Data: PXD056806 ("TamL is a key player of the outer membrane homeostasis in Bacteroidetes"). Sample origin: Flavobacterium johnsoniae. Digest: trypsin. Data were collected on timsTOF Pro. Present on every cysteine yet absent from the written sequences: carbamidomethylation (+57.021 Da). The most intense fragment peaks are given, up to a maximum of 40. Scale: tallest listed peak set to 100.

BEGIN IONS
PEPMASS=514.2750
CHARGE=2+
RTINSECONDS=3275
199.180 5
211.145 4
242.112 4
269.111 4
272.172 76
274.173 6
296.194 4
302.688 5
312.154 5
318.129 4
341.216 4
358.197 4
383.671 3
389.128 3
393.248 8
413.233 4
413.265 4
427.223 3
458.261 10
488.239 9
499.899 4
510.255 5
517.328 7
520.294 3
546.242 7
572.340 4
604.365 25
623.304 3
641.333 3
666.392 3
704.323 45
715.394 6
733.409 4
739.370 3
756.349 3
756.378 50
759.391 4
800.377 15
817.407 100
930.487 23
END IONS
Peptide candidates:
#1 PLLSETDPR 99%
Molecular formula: C44H74N12O16 | Theoretical neutral mass: 1026.5346 Da | Cleavages seen: 4 of 8 | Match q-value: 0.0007 | Source protein: Outer membrane receptor for ferrienterochelin and colicins (SAMN05444388_108106, A0A1M5RDD6) | Protein positions: 644-652 | Protein's organism: Flavobacterium johnsoniae | Measured neutral mass: 1026.535 Da | Order not fixed by the main ion series: S4-D7, P8-R9
Ions assigned:
m/z 211.145: b2
m/z 272.172: y2
m/z 318.129: SET internal
m/z 393.248: b4-H2O
m/z 704.323: y6
m/z 756.378: b7
m/z 800.377: y7-NH3
m/z 817.407: y7
m/z 930.487: y8